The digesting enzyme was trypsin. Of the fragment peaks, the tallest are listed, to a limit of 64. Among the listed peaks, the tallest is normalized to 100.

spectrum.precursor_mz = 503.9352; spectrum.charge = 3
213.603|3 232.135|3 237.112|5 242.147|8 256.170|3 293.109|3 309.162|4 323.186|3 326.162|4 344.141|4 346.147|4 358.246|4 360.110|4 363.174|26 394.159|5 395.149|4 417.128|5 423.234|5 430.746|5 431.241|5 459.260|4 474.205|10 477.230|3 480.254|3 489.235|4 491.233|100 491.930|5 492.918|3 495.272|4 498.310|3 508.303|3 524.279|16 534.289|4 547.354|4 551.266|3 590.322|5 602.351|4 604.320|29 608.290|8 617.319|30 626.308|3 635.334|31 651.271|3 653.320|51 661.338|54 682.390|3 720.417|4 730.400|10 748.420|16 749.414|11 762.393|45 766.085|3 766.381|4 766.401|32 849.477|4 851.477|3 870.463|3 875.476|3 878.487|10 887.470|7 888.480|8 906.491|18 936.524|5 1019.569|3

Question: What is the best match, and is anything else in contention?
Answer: KLYETLTGIQMGR
Est. probability: 99%
Lower-ranked matches: none

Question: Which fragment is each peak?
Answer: y2 (232.135) | y3 (363.174) | y4 (491.233) | y5 (604.320) | y6 (661.338) | y7 (762.393) | y8 (875.476) | b4 (534.289) | b5 (635.334) | b6 (748.420) | b7 (849.477) | b8 (906.491) | b9 (1019.569) | y3-NH3 (346.147) | y4-NH3 (474.205) | y9-NH3(2+) (480.254) | y11-NH3(2+) (626.308) | b5-H2O (617.319) | b5-H2O(2+) (309.162) | b6-H2O (730.400) | b8-H2O (888.480) | a8 (878.487) | internal-YE (293.109) | internal-YET (394.159)
Probable second peptide in the scan: AGLLETTFR (2+), giving b3 (242.147) | y3 (423.234) | y4 (524.279) | y5 (653.320) | y6 (766.401)